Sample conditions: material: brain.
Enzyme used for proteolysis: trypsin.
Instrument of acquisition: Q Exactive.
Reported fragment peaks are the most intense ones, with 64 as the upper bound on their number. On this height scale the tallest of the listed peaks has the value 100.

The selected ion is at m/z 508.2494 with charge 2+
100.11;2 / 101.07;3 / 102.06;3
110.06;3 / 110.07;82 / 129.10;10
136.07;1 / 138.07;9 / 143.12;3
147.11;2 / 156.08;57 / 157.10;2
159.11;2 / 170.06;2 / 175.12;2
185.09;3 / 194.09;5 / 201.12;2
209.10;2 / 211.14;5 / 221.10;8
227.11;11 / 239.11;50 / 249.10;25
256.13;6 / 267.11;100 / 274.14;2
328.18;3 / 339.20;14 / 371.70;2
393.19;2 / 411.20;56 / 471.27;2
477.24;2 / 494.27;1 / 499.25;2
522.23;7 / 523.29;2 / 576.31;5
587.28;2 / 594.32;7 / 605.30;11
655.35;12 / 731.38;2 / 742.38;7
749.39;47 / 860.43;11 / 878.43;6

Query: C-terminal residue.
Residue: histidine (H).

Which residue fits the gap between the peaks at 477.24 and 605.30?
The residue mass of glutamine (Q) is 128.06, which matches the gap of 128.06.

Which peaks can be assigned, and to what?
ion	m/z
imm Q	101.07
imm E	102.06
imm H	110.07
y1-H2O	138.07
y1	156.08
int PS-CO	157.10
int PS	185.09
y2-H2O	209.10
int PL	211.14
y2	227.11
a2	239.11
b2-H2O	249.10
int PSA	256.13
b2	267.11
int PLQ	339.20
y4-H2O	393.19
y4	411.20
b4	477.24
parent-H2O^2	499.25
y5-NH3	522.23
int PLQPS	523.29
int PLQPSA	594.32
b5	605.30
y7-H2O	731.38
y7	749.39
b8	860.43
y8	878.43

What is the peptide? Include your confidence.
HEPLQPSAH
Assignment confidence: 99%
Runners-up: none in contention

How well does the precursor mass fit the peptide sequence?
Calculation gives m/z 508.2514, hence an error of -4.0 ppm.